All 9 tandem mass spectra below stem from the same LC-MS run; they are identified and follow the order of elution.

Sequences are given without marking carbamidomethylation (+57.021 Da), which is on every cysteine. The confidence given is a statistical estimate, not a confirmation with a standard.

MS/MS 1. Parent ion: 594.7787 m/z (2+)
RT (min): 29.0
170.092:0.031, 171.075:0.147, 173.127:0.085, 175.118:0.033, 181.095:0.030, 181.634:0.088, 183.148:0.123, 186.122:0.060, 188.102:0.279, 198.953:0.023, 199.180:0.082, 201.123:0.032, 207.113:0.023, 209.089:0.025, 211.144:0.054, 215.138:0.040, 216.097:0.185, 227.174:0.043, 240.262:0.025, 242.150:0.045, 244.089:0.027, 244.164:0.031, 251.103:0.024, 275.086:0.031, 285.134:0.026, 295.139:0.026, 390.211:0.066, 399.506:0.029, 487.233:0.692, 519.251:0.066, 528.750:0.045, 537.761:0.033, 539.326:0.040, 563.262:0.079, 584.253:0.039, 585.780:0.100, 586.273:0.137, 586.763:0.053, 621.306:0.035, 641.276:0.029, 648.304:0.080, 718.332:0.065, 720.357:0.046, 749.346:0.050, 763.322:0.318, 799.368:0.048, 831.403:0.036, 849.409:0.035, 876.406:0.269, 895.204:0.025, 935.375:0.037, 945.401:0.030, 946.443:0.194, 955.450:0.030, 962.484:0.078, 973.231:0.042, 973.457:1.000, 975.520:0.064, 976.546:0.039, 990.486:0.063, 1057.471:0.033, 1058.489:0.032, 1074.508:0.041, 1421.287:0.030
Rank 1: NTPLDEEGWK
Match confidence: 0.99
Molecular formula: C52H77N13O19
Neutral mass: 1187.543 Da
Residues the ladder does not order: G8-K10
Peaks accounted for: 973.457 (y8+); 487.233 (y8++); 763.322 (y6+); 188.102 (a2+); 876.406 (y7+); 216.097 (b2+); 183.148 (internal-PL-CO); 585.780 (p-H2O++); 648.304 (y5+); 519.251 (y4+); 390.211 (y3+); 211.144 (internal-PL); 528.750 (y9-H2O++); 1074.508 (y9+); 584.253 (internal-PLDEE); 1057.471 (y9-NH3+); 537.761 (y9++); 955.450 (y8-H2O+); 641.276 (internal-PLDEEG); 295.139 (b3-H2O+)

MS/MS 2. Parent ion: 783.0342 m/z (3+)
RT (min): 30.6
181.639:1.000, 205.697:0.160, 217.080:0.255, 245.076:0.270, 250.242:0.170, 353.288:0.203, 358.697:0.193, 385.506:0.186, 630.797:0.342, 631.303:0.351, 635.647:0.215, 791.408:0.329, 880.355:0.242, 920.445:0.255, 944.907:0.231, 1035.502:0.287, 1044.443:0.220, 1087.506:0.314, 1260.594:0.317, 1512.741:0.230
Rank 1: DEVTHYKVDPENESDESIIK
Match confidence: 0.90
Molecular formula: C100H155N25O40
Neutral mass: 2346.081 Da
Residues the ladder does not order: D1-E2, V3-D9, P10-N12, S14-I18, I19-K20
Peaks accounted for: 631.303 (y11++ M+1); 630.797 (y11++); 791.408 (y7+); 1260.594 (y11+); 1087.506 (b9+); 245.076 (b2+); 217.080 (a2+); 920.445 (y8+); 1044.443 (b18++)

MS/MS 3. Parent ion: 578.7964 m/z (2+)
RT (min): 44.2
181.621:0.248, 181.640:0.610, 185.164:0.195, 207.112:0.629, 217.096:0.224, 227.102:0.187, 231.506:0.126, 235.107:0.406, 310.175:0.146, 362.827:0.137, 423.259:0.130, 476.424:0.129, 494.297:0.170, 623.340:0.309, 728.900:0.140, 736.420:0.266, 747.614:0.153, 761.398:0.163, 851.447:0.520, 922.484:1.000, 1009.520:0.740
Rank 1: FSADIEALYK
Match confidence: 0.99
Molecular formula: C54H81N11O17
Neutral mass: 1155.578 Da
Residues the ladder does not order: Y9-K10
Peaks accounted for: 922.484 (y8+); 1009.520 (y9+); 207.112 (a2+); 851.447 (y7+); 235.107 (b2+); 623.340 (y5+); 736.420 (y6+); 217.096 (b2-H2O+); 494.297 (y4+); 310.175 (y2+); 423.259 (y3+)

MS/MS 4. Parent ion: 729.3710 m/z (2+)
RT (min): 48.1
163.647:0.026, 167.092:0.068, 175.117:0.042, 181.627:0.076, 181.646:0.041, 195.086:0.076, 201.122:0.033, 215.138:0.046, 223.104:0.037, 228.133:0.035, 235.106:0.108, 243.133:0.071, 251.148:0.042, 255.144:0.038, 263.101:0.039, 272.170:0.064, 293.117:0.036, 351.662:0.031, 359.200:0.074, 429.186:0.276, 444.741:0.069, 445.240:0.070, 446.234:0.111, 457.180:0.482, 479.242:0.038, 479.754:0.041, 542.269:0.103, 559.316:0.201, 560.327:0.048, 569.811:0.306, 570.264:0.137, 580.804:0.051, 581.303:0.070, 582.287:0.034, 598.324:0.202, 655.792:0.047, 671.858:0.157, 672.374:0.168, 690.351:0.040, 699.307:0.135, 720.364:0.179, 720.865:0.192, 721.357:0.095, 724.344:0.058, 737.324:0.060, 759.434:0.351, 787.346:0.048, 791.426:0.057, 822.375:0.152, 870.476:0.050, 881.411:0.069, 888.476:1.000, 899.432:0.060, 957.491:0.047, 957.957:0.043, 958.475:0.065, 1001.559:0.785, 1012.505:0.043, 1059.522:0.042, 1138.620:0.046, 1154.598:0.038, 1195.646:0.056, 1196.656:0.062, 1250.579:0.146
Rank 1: DFGHLESILSSPR
Match confidence: 0.99
Molecular formula: C64H100N18O21
Neutral mass: 1456.727 Da
Residues the ladder does not order: S7-I8
Peaks accounted for: 888.476 (y8+); 1001.559 (y9+); 457.180 (b4+); 759.434 (y7+); 569.811 (y10++); 429.186 (a4+); 598.324 (y11++); 559.316 (y5+); 720.865 (p-NH3++); 720.364 (p-H2O++); 671.858 (y12++); 570.264 (b5+); 699.307 (b6+); 446.234 (y4+); 235.106 (a2+); 542.269 (a5+); 195.086 (internal-GH); 359.200 (y3+); 243.133 (internal-LE); 445.240 (y8++ M+1); 881.411 (b8-H2O+); 444.741 (y8++); 167.092 (internal-GH-CO); 272.170 (y2+); 1196.656 (y11+ M+1); 899.432 (b8+); 1195.646 (y11+); 1138.620 (y10+); 215.138 (internal-LE-CO); 1012.505 (b9+); 251.148 (internal-HL); 175.117 (y1+); 263.101 (b2+); 255.144 (y2-NH3+); 201.122 (internal-SI)

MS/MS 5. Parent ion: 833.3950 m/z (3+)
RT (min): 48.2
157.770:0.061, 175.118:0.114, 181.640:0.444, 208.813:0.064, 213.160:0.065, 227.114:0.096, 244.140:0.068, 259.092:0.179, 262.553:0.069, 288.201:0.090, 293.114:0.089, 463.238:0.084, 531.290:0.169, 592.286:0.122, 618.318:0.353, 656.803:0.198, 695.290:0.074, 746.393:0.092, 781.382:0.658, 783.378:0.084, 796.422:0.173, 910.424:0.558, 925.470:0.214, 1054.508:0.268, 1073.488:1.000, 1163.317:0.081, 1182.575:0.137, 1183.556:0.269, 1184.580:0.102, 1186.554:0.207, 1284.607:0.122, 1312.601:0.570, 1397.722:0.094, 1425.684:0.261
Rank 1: SRPLNVEEEEEIYEYSNELR
Match confidence: 0.99
Molecular formula: C107H164N28O41
Neutral mass: 2497.163 Da
Residues the ladder does not order: S1-R2, P3-E7, N17-E18
Peaks accounted for: 1073.488 (y8+); 781.382 (y6+); 1312.601 (b11+); 910.424 (y7+); 618.318 (y5+); 1183.556 (b10+); 1054.508 (b9+); 1425.684 (b12+); 925.470 (b8+); 1186.554 (y9+); 656.803 (b11++); 259.092 (internal-EE); 796.422 (b7+); 531.290 (y4+); 1284.607 (a11+); 592.286 (b10++); 175.118 (y1+); 227.114 (b2-NH3+); 288.201 (y2+); 293.114 (internal-YE); 463.238 (b8++); 244.140 (b2+)

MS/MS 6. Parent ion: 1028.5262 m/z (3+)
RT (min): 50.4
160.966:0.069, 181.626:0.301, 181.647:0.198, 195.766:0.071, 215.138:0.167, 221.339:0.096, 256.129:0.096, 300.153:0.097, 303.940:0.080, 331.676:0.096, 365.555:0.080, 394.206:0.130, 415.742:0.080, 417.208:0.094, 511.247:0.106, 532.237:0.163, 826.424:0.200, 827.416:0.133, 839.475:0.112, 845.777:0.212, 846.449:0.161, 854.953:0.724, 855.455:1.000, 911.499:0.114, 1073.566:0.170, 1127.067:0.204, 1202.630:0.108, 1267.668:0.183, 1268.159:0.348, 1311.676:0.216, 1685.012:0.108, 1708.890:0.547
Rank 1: EIGYSPAINDTTLPPQAIEYAALQHDKK
Match confidence: 0.90
Molecular formula: C138H215N35O45
Neutral mass: 3082.557 Da
Residues the ladder does not order: E1-G3, Y4-S5, P6-I8, N9-T12, P14-I18, Y20-A21, A22-K28
Peaks accounted for: 855.455 (y15++ M+1); 854.953 (y15++); 1708.890 (y15+); 1127.067 (y20++); 1267.668 (y23++); 1073.566 (y9+); 215.138 (a2+); 532.237 (b5-H2O+); 846.449 (y15-NH3++); 394.206 (internal-PPQA); 911.499 (y16++); 839.475 (y7+); 1202.630 (y10+); 511.247 (internal-PAIND); 300.153 (b3+); 256.129 (internal-SPA)

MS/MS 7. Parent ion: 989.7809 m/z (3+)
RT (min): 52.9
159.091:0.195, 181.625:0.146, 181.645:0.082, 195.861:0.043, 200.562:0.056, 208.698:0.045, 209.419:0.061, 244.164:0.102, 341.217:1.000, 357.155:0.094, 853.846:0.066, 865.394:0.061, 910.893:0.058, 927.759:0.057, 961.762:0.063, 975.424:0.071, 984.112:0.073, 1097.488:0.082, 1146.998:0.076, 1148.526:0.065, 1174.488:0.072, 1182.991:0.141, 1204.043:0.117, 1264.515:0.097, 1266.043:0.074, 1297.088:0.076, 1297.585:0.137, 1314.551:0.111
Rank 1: STWWNVEDHWNHNLETAEDYVPPK
Match confidence: 0.90
Molecular formula: C135H183N35O42
Neutral mass: 2966.321 Da
Residues the ladder does not order: S1-W3, N5-V6, E7-N13, E15-D19, P23-K24
Peaks accounted for: 341.217 (y3+); 159.091 (imm W); 1182.991 (b19++); 1297.585 (y21++ M+1); 1204.043 (y20++); 244.164 (y2+); 1264.515 (b20++); 357.155 (b3-H2O+); 1097.488 (y18++); 1297.088 (y21++); 984.112 (p-NH3+++); 1174.488 (b19-NH3++); 853.846 (b13++); 1148.526 (y10+)

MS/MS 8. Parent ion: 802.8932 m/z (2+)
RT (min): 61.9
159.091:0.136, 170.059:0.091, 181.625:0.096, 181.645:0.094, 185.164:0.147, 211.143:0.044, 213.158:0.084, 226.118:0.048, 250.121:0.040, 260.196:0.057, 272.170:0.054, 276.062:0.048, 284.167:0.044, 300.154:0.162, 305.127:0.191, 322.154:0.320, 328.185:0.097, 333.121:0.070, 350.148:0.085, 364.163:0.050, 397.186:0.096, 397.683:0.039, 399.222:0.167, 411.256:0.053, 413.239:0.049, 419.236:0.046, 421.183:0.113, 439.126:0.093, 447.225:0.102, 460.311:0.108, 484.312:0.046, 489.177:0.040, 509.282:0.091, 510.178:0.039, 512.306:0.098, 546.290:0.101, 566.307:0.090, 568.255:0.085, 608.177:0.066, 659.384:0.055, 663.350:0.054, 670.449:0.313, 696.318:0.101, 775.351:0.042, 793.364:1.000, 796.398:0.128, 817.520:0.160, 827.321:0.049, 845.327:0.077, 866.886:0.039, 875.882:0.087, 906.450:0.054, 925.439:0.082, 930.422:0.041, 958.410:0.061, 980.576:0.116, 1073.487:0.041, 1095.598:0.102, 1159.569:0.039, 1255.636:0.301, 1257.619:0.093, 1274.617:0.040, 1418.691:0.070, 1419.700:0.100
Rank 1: WYCDYFPISLIK
Match confidence: 0.99
Molecular formula: C79H109N15O19S
Neutral mass: 1603.772 Da
Residues the ladder does not order: P7-I8, S9-L10, I11-K12
Peaks accounted for: 322.154 (a2+); 670.449 (y6+); 1255.636 (y10+); 817.520 (y7+); 159.091 (imm W); 980.576 (y8+); 460.311 (y4+); 1095.598 (y9+); 1419.700 (y11+ M+1); 439.126 (internal-YCD); 350.148 (b2+); 1418.691 (y11+); 260.196 (y2+); 411.256 (internal-PISL); 510.178 (b3+)

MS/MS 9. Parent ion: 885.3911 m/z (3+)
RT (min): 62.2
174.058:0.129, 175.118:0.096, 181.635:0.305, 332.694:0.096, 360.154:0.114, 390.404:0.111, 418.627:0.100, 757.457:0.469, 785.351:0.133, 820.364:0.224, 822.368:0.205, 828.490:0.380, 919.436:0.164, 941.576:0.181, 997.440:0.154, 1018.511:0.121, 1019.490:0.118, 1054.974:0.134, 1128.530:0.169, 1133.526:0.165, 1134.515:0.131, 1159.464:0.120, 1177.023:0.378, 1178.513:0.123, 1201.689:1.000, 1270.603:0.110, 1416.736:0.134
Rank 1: (+42.01)-MQPFDSGHDDLVHDVVYDFYGR
Match confidence: 0.90
Molecular formula: C119H164N30O38S
Neutral mass: 2653.151 Da
Residues the ladder does not order: P3-F4, S6-V12, Y17-G21
Peaks accounted for: 1177.023 (y20++); 820.364 (y6+); 1133.526 (y9+); 919.436 (y7+); 997.440 (y17++); 1054.974 (y18++); 174.058 (b1+); 1018.511 (y8+); 360.154 (internal-PFD); 1270.603 (y10+); 175.118 (y1+)

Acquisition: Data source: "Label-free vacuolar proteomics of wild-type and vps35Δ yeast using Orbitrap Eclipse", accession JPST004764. Sample origin: Saccharomyces cerevisiae. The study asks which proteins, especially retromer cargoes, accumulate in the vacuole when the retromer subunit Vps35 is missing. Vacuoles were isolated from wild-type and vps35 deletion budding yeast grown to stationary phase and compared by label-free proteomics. Sample conditions: strain: BY4741; material: isolated vacuoles; genotype: vps35 deletion; time: stationary phase. Protease used: trypsin. Setup: Orbitrap Eclipse, HCD.